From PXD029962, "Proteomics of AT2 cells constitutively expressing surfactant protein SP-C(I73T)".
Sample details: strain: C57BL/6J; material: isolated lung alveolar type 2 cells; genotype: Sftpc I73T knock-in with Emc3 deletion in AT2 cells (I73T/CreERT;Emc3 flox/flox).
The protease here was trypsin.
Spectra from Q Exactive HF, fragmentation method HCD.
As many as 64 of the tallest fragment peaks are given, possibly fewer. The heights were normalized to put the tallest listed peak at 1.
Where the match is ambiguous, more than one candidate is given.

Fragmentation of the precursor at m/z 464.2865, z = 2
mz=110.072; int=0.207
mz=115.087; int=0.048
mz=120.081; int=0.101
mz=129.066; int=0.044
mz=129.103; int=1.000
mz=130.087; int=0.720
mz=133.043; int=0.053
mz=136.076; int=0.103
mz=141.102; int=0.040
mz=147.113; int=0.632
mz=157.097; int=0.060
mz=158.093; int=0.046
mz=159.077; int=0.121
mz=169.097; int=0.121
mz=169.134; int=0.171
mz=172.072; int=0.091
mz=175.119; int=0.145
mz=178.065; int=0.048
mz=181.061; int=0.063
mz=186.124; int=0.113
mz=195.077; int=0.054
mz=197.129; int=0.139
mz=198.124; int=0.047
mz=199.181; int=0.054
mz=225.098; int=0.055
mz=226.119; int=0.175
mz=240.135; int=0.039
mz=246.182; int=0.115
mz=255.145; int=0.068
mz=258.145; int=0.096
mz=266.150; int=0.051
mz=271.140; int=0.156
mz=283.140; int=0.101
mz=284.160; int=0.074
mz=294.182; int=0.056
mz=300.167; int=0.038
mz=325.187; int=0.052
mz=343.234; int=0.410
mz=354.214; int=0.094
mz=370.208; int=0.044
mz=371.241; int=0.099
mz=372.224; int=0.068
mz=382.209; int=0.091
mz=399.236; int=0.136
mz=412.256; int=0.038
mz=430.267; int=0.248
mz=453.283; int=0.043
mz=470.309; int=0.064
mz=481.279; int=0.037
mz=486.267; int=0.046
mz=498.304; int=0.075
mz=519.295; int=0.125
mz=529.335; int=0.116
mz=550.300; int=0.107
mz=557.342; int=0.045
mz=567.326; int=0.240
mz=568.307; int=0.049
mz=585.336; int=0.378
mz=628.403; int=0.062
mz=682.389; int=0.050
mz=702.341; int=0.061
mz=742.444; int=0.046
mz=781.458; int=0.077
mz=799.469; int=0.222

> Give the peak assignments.
  129.103 y1-H2O
  130.087 y1-NH3
  147.113 y1
  169.097 b2-NH3
  169.134 int PV-CO
  172.072 int GN
  186.124 b2
  197.129 int PV
  246.182 y2
  266.150 int VSP-H2O
  271.140 int GNV
  283.140 b3-NH3
  284.160 int VSP
  300.167 b3
  343.234 y3
  370.208 int GNVV
  371.241 a4
  382.209 b4-NH3
  399.236 b4
  412.256 y4-H2O
  430.267 y4
  470.309 a5
  481.279 b5-NH3
  498.304 b5
  529.335 y5
  557.342 a6
  567.326 b6-H2O
  568.307 b6-NH3
  585.336 b6
  628.403 y6
  682.389 b7
  742.444 y7
  781.458 b8
  799.469 y8

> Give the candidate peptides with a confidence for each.
KGNVVSPVK
Assignment confidence: 99%